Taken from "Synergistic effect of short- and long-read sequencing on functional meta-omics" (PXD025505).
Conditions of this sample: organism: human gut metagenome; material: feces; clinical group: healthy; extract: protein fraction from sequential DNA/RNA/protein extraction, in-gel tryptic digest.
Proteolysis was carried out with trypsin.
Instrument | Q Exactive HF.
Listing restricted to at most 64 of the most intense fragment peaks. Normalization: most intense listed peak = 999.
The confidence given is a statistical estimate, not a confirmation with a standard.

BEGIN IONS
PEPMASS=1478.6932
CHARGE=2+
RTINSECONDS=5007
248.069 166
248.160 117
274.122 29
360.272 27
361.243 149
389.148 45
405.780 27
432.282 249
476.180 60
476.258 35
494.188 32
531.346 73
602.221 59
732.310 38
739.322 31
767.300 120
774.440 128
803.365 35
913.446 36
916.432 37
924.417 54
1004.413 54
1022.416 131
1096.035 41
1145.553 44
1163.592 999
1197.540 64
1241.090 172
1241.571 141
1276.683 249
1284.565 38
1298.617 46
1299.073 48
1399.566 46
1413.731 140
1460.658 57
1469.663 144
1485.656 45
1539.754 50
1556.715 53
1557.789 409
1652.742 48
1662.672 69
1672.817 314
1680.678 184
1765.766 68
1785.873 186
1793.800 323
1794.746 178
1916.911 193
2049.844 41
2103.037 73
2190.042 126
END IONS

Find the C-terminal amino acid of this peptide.
Lysine (K).

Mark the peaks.
248.16 y2 +TK
361.24 y3 +L
432.28 y4 +A
531.35 y5 +V
774.44 y7 +EN
1163.59 y10 +PYE
1276.68 y11 +L
1413.73 y12 +H
1557.79 y14 +GS
1672.82 y15 +D
1785.87 y16 +I
1916.91 y17 +M
2103.04 y19 +SV
2190.04 y20 +S
1241.09 y23^2 +SGF
1298.62 y24^2 +D
248.07 b2 +SC[Carbamidomethyl]
476.18 b4 +ID
767.30 b7 +SGF
1284.57 b12
1399.57 b13 +D
1680.68 b16 +GSH
1793.80 b17 +L
1539.75 y14-18
602.22 b6-18
1022.42 b10-18
1662.67 b16-18
1469.66 p-18^2
274.12 int(C[Carbamidomethyl]I)
389.15 int(C[Carbamidomethyl]ID)

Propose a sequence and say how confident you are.
#1 SC[Carbamidomethyl]IDSGFSSVMIDGSHLPYEENVALTK (99%)

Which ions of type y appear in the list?
y2, y3, y4, y5, y7, y10, y11, y12, y14, y15, y16, y17, y19, y20, y23 and y24.

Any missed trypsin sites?
Missed sites: 0.

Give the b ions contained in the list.
b2, b4, b7, b12, b13, b16 and b17.

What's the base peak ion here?
m/z 1163.592 is assigned as y10, that is, the last 10 residues (PYEENVALTK), charge 1+.